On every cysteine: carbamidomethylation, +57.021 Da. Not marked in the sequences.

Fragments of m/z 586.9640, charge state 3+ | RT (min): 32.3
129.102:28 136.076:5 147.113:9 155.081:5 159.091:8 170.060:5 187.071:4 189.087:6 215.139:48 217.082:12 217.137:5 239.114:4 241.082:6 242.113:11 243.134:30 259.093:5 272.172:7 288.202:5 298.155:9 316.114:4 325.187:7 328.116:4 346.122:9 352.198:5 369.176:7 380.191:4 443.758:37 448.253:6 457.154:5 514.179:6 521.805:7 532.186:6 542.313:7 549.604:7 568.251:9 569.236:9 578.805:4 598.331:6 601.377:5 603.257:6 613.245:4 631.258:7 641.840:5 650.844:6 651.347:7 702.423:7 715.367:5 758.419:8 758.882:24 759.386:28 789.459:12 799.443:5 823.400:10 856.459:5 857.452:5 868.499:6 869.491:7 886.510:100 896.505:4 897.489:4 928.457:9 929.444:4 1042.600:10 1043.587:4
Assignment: LESEEEGVPSTAIREI
Estimated confidence: 0.99
Mods: none
Matched intensity: 55%
Bond coverage: 9 of 15
Protein's organism: Homo sapiens
Precursor neutral mass: 1757.870 Da
Order not shown by the fragments: G7-V8, A12-I16
Labelled peaks:
129.102 28 n/a
136.076 5 n/a
147.113 9 n/a
155.081 5 n/a
159.091 8 n/a
170.060 5 n/a
187.071 4 n/a
189.087 6 internal ST
215.139 48 a2
217.082 12 n/a
217.137 5 n/a
239.114 4 n/a
241.082 6 n/a
242.113 11 n/a
243.134 30 b2
259.093 5 n/a
272.172 7 n/a
288.202 5 n/a
298.155 9 n/a
316.114 4 n/a
325.187 7 n/a
328.116 4 n/a
346.122 9 n/a
352.198 5 n/a
369.176 7 n/a
380.191 4 n/a
443.758 37 y8²⁺
448.253 6 n/a
457.154 5 n/a
514.179 6 n/a
521.805 7 y10²⁺
532.186 6 n/a
542.313 7 n/a
549.604 7 n/a
568.251 9 n/a
569.236 9 n/a
578.805 4 n/a
598.331 6 n/a
601.377 5 y5
603.257 6 n/a
613.245 4 n/a
631.258 7 n/a
641.840 5 y12-H2O²⁺
650.844 6 y12²⁺
651.347 7 y12²⁺+i
702.423 7 y6
715.367 5 y13²⁺
758.419 8 n/a
758.882 24 y14²⁺
759.386 28 y14²⁺+i
789.459 12 y7
799.443 5 n/a
823.400 10 y15²⁺
856.459 5 n/a
857.452 5 n/a
868.499 6 y8-H2O
869.491 7 y8-NH3
886.510 100 y8
896.505 4 n/a
897.489 4 n/a
928.457 9 n/a
929.444 4 n/a
1042.600 10 y10
1043.587 4 n/a

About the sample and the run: The sample originates from Homo sapiens. Fragmentation method: HCD.